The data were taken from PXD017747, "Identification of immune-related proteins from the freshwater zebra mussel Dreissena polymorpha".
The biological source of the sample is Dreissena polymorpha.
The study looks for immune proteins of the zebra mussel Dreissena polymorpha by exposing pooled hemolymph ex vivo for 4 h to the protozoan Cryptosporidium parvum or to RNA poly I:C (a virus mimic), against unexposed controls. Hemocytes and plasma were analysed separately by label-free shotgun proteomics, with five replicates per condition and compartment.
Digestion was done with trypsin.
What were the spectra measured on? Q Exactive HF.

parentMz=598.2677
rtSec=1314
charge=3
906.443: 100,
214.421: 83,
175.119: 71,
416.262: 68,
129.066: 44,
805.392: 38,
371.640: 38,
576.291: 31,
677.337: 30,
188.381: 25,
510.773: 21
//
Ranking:
- QC[Carbamidomethyl]TC[Carbamidomethyl]THVTQTC[Carbamidomethyl]AAVR - 90%
Precursor error: -0.1 ppm | Matched intensity: 62% | Bonds covered: 6 of 14 | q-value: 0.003 | Protein match: Uncharacterized protein (DPMN_014557, A0A9D4S3J8) | Residues: 45-59 | Species: Dreissena polymorpha | Residues whose order the peaks leave open: Q1-V7, A12-V14
Peaks accounted for:
175.119 y1
416.262 y4
576.291 y5
677.337 y6
805.392 y7
906.443 y8